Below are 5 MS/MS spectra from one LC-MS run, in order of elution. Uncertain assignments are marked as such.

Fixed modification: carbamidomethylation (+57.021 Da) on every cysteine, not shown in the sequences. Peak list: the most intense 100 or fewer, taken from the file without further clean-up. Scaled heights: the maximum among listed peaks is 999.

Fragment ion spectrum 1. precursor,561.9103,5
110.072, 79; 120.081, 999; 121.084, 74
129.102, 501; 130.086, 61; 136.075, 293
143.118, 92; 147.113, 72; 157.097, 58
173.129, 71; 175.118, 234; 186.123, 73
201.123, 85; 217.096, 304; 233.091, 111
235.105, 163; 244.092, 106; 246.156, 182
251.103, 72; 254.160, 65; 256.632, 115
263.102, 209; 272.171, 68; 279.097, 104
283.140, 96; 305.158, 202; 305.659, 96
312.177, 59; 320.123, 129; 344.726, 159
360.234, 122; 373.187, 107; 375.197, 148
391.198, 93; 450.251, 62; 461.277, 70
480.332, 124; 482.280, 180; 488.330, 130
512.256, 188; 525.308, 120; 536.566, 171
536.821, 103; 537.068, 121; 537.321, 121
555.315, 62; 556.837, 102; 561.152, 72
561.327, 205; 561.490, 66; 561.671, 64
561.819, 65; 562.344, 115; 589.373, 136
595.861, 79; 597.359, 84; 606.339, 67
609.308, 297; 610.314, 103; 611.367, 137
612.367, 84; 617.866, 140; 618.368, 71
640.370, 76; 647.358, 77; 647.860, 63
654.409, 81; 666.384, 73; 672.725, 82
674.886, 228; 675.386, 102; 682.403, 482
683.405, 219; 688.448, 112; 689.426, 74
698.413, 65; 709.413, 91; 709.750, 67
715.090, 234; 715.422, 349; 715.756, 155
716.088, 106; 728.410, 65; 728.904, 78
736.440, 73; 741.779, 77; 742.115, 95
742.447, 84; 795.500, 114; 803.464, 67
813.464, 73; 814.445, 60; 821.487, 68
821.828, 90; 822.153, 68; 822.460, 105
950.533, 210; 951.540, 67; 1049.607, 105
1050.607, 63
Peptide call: FDGVQDPRILMAINGKVFDVTKGRK via the M+1 peak (90%)
Elemental formula: C125H206N36O35S
Theoretical neutral mass: 2803.5167 Da
Protein match: Membrane-associated progesterone receptor component 1 (PGRMC1, O00264)
Peak annotations: 147.113 y1 | 360.234 y3 | 488.330 y4 | 589.373 y5 | 688.448 y6 | 344.726 y6^2+ | 803.464 y7 | 950.533 y8 | 1049.607 y9 | 525.308 y9^2+ | 617.866 y11^2+ | 674.886 y12^2+ | 555.315 y15^3+ | 715.090 y19^3+ | 263.102 b2 | 320.123 b3 | 129.102 y1-H2O | 130.086 y1-NH3 | 235.105 a2 | 480.332 int(PRIL) | 611.367 int(PRILM) | 682.403 int(PRILMA) | 120.081 imm. F | 121.084 imm. F isotope | 612.367 int(PRILM) isotope | 618.368 y11^2+ isotope | 675.386 y12^2+ isotope | 683.405 int(PRILMA) isotope | 715.422 y19^3+ isotope | 715.756 y19^3+ 2nd isotope | 716.088 y19^3+ 3rd isotope | 951.540 y8 isotope | 1050.607 y9 isotope

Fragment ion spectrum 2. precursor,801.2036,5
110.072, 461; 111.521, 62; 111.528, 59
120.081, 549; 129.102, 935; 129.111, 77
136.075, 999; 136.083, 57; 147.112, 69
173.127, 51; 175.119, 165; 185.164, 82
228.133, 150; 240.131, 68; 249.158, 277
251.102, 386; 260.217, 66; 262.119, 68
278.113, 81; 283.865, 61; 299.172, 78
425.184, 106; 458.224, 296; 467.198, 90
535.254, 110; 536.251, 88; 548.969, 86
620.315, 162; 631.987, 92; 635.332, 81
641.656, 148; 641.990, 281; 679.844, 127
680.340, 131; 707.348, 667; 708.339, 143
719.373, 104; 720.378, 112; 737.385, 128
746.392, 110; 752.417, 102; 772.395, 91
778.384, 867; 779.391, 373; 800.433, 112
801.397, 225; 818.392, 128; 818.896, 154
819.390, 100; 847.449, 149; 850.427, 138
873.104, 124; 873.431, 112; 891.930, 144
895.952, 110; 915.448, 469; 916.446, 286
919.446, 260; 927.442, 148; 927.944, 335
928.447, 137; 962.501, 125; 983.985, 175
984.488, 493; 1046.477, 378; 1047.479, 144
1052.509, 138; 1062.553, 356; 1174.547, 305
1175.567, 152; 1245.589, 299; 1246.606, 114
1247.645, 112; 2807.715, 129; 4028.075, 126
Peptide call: DYKQALKYFNLASQGGHILAFYNLAQMHASGTGVMR via the M+1 peak (70%); else DYKQALKYFN[Deamidated]LASQGGHILAFYNLAQMHASGTGVMR (20%)
Either deamidation, or the instrument picked a heavier isotope.
Protein match: Protein sel-1 homolog 1 (SEL1L, Q9UBV2)
Peak annotations, assuming the first: 175.119 y1 | 620.315 y6 | 707.348 y7 | 778.384 y8 | 915.448 y9 | 458.224 y9^2+ | 1046.477 y10 | 1174.547 y11 | 1245.589 y12 | 679.844 y13^2+ | 818.392 y15^2+ | 891.930 y16^2+ | 927.442 y17^2+ | 983.985 y18^2+ | 873.104 y25^3+ | 535.254 b4 | 719.373 b6 | 251.102 a2 | 228.133 int(NL) | 262.119 int(FN) | 278.113 int(YN) | 299.172 int(NLA) | 425.184 int(YFN) | 110.072 imm. H | 120.081 imm. F | 136.075 imm. Y | 680.340 y13^2+ isotope | 720.378 b6 isotope | 779.391 y8 isotope | 818.896 y15^2+ isotope | 819.390 y15^2+ 2nd isotope | 873.431 y25^3+ isotope | 916.446 y9 isotope | 927.944 y17^2+ isotope | 928.447 y17^2+ 2nd isotope | 984.488 y18^2+ isotope | 1047.479 y10 isotope

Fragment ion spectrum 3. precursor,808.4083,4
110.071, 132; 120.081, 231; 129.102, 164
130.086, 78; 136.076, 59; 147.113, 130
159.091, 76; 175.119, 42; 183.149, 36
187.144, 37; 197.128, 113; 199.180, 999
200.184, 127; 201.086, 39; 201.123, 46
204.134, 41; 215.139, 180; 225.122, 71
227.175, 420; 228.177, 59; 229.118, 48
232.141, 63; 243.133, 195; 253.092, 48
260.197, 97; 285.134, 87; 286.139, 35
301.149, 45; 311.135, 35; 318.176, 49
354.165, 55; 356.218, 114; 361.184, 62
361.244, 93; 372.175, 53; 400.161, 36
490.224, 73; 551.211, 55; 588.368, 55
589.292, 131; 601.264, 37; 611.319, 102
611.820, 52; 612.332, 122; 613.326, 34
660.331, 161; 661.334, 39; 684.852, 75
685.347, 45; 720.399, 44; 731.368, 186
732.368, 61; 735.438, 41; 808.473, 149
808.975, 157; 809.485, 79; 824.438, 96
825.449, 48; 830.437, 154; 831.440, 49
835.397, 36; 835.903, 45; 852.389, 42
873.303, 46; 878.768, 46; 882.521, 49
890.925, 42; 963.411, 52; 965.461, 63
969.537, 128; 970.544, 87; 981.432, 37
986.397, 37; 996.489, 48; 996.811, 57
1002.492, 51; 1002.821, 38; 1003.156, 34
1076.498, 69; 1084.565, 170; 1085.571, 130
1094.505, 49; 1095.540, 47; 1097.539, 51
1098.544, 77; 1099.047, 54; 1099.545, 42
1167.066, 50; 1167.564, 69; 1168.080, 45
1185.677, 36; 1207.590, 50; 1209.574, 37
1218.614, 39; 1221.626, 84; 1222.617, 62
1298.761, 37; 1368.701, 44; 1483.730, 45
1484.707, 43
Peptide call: LLELEAQTHGDILQWDFHDSFFNLTLK (99%)
Elemental formula: C150H220N36O44
Theoretical neutral mass: 3229.6084 Da
Protein match: N-acetyllactosaminide beta-1,3-N-acetylglucosaminyltransferase 3 (B3GNT3, Q9Y2A9)
Peak annotations: 147.113 y1 | 260.197 y2 | 361.244 y3 | 588.368 y5 | 735.438 y6 | 882.521 y7 | 969.537 y8 | 1084.565 y9 | 1221.626 y10 | 611.319 y10^2+ | 1368.701 y11 | 684.852 y11^2+ | 1483.730 y12 | 835.397 y13^2+ | 1098.544 y18^2+ | 1167.066 y19^2+ | 227.175 b2 | 356.218 b3 | 1207.590 b11 | 129.102 y1-H2O | 130.086 y1-NH3 | 890.925 y14-NH3^2+ | 996.489 b17-H2O^2+ | 199.180 a2 | 187.144 int(LT-CO) | 197.128 int(LT-H2O) | 201.086 int(EA) | 201.123 int(DI-CO) | 215.139 int(LT) | 225.122 int(LE-H2O) | 229.118 int(DI) | 243.133 int(LE) | 253.092 int(HD) | 285.134 int(FH) | 286.139 int(GDI) | 301.149 int(AQT) | 354.165 int(ELE-H2O) | 372.175 int(ELE) | 400.161 int(DFH) | 110.071 imm. H | 120.081 imm. F | 159.091 imm. W | 200.184 a2 isotope | 228.177 b2 isotope | 611.820 y10^2+ isotope | 685.347 y11^2+ isotope | 835.903 y13^2+ isotope | 970.544 y8 isotope | 1085.571 y9 isotope | 1099.047 y18^2+ isotope | 1099.545 y18^2+ 2nd isotope | 1167.564 y19^2+ isotope
Looks chimeric with: TASEMVLADDNFSTIVAAVEEGR (3+), giving 175.119 y1 | 232.141 y2 | 361.184 y3 | 490.224 y4 | 589.292 y5 | 660.331 y6 | 731.368 y7 | 830.437 y8

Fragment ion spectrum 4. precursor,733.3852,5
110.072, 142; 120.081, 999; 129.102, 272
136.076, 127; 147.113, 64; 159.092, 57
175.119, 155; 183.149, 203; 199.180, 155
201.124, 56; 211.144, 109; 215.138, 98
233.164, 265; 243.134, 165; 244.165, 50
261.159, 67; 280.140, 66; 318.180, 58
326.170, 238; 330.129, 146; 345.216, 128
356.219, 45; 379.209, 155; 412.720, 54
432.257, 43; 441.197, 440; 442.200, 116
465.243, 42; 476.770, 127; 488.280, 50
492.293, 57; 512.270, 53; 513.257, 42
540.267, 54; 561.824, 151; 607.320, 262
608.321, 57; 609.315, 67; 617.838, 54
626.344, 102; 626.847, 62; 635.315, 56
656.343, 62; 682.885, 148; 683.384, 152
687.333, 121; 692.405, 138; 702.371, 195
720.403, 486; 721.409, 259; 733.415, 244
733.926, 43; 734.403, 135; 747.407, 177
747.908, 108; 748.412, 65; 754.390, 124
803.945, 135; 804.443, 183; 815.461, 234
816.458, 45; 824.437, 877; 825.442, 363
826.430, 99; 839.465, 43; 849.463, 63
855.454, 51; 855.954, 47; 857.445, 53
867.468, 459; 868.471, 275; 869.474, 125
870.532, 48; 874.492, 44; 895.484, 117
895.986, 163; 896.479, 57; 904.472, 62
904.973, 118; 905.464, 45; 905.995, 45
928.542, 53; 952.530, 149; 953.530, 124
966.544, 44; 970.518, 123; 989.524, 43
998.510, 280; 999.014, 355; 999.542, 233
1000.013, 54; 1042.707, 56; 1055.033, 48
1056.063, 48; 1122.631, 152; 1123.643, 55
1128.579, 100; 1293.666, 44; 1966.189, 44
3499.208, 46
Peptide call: [Acetyl]-AAHVLDIFPIDDVFLGMCLELEGLKPASHSGIR (85%); else another sequence or form (15%)
Elemental formula: C165H260N42O48S2
Theoretical neutral mass: 3661.8637 Da
Protein match: N-acetyllactosaminide beta-1,3-N-acetylglucosaminyltransferase 3 (B3GNT3, Q9Y2A9)
Peak annotations: 175.119 y1 | 432.257 y4 | 656.343 y6 | 243.134 y7^3+ | 824.437 y8 | 412.720 y8^2+ | 952.530 y9 | 476.770 y9^2+ | 318.180 y9^3+ | 1122.631 y11 | 561.824 y11^2+ | 626.344 y12^2+ | 682.885 y13^2+ | 747.407 y14^2+ | 803.945 y15^2+ | 326.170 int(PID) | 330.129 int(DDV) | 356.219 int(LEL) | 441.197 int(PIDD) | 465.243 int(HVLD) | 540.267 int(PIDDV) | 687.333 int(PIDDVF) | 110.072 imm. H | 120.081 imm. F | 442.200 int(PIDD) isotope | 626.847 y12^2+ isotope | 683.384 y13^2+ isotope | 747.908 y14^2+ isotope | 748.412 y14^2+ 2nd isotope | 804.443 y15^2+ isotope | 825.442 y8 isotope | 953.530 y9 isotope | 1123.643 y11 isotope

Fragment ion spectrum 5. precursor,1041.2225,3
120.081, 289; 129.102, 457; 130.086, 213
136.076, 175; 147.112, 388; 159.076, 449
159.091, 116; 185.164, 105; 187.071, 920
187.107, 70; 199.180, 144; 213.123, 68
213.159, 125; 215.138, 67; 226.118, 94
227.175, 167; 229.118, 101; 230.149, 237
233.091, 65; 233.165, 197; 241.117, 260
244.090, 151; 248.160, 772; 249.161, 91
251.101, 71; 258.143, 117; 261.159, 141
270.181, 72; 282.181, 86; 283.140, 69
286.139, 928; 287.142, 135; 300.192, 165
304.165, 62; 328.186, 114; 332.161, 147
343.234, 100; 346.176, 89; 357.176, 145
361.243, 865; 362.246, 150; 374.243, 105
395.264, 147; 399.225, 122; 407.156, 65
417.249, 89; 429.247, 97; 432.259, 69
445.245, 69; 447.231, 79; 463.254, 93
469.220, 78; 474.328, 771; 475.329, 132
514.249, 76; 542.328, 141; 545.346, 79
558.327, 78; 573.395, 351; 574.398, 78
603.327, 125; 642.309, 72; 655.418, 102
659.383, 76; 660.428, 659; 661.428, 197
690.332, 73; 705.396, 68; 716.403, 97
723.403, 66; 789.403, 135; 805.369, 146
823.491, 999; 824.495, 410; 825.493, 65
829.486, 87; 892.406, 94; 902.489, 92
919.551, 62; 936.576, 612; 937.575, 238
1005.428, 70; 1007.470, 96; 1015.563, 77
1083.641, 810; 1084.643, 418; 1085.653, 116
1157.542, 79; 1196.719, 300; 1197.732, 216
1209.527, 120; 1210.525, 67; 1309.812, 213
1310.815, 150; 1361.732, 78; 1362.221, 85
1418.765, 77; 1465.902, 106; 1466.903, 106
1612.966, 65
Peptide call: DAVLDQYSMWGNKFGVLLFLYSVLLTK via the M+1 peak (90%)
Elemental formula: C149H226N32O39S
Theoretical neutral mass: 3119.6406 Da
Protein match: Ubiquitin carboxyl-terminal hydrolase MINDY-3 (MINDY3, Q9H8M7)
Peak annotations: 147.112 y1 | 248.160 y2 | 361.243 y3 | 474.328 y4 | 573.395 y5 | 660.428 y6 | 823.491 y7 | 936.576 y8 | 1083.641 y9 | 542.328 y9^2+ | 1196.719 y10 | 1309.812 y11 | 1465.902 y13 | 1612.966 y14 | 187.071 b2 | 286.139 b3 | 399.225 b4 | 514.249 b5 | 642.309 b6 | 805.369 b7 | 892.406 b8 | 1209.527 b10 | 129.102 y1-H2O | 130.086 y1-NH3 | 230.149 y2-H2O | 343.234 y3-H2O | 919.551 y8-NH3 | 1005.428 b9-H2O | 159.076 a2 | 258.143 a3 | 185.164 int(VL-CO) | 187.107 int(SV) | 199.180 int(LL-CO) | 213.159 int(VL) | 215.138 int(LT) | 227.175 int(LL) | 229.118 int(LD) | 233.091 int(YS-H2O) | 233.165 int(LF-CO) | 244.090 int(DQ) | 251.101 int(YS) | 261.159 int(LF) | 270.181 int(GVL) | 282.181 int(SVL-H2O) | 300.192 int(SVL) | 304.165 int(FGV) | 328.186 int(VLD) | 357.176 int(LDQ) | 374.243 int(LLF) | 407.156 int(DQY) | 417.249 int(FGVL) | 432.259 int(KFGV) | 447.231 int(GNKF) | 463.254 int(LYSV) | 120.081 imm. F | 136.076 imm. Y | 159.091 imm. W | 249.161 y2 isotope | 287.142 b3 isotope | 362.246 y3 isotope | 475.329 y4 isotope | 574.398 y5 isotope | 661.428 y6 isotope | 824.495 y7 isotope | 825.493 y7 2nd isotope | 937.575 y8 isotope | 1084.643 y9 isotope | 1085.653 y9 2nd isotope | 1197.732 y10 isotope | 1210.525 b10 isotope | 1310.815 y11 isotope | 1466.903 y13 isotope

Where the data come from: Sample source (organism): Homo sapiens. Protein digestion was performed with trypsin. Acquired with HCD fragmentation.